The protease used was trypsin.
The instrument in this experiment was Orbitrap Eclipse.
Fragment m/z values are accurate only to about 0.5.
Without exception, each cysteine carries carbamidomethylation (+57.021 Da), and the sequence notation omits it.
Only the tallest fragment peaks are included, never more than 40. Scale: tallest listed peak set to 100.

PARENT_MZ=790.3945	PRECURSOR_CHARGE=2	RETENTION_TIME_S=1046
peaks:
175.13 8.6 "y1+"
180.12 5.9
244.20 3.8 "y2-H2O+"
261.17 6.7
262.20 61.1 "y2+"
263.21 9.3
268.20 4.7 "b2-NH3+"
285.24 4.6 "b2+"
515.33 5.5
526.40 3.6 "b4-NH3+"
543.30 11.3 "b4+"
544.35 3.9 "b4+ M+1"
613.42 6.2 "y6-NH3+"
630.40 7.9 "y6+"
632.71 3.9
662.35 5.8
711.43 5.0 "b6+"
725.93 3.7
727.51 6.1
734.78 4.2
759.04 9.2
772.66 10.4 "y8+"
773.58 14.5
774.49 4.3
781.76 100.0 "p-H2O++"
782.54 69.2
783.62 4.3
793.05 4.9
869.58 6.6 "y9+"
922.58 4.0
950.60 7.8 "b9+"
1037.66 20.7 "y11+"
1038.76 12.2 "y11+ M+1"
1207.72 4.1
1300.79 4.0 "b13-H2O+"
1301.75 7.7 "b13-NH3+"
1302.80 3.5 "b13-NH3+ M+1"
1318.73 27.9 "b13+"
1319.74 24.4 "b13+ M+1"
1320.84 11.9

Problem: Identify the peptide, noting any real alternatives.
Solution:
* QREEPAPAAPGVDSR 99%

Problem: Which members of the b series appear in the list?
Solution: b2, b4, b6, b9 and b13.